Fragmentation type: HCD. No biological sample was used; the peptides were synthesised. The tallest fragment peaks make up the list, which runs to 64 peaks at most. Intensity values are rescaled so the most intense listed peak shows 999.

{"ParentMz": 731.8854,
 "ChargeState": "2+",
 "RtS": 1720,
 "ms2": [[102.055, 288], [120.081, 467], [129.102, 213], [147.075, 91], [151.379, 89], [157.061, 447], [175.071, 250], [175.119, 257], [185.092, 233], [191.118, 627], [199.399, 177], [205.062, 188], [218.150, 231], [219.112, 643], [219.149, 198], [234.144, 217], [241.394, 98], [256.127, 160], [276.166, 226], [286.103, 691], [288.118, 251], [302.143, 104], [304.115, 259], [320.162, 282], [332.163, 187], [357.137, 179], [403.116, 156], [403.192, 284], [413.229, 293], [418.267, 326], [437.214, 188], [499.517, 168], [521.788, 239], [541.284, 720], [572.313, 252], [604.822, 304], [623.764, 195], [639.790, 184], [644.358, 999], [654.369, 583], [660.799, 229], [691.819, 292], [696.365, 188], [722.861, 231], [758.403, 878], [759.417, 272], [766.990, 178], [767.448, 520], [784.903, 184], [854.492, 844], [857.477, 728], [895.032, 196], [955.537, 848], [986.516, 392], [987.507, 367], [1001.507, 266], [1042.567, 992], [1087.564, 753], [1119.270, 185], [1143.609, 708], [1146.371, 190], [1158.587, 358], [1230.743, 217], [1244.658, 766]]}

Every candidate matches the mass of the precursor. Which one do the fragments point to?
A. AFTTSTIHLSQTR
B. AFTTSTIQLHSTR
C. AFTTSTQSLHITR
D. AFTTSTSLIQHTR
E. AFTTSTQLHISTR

The answer is D. Count the b and y ions that match: 12 for A, 12 for B, 12 for C, 16 for D and 13 for E.

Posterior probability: 99%
Matched peaks:
y9: 1042.57
y8: 955.54
y7: 854.49
y11: 1244.66
y4: 541.28
y10: 1143.61
b2: 219.11
a2: 191.12
y5: 654.37
y6: 767.45
immonium F: 120.08
y3: 413.23
b4-H2O: 403.19
b3: 320.16
y1: 175.12
y10++: 572.31
y9++: 521.79
y2: 276.17
y12++: 696.37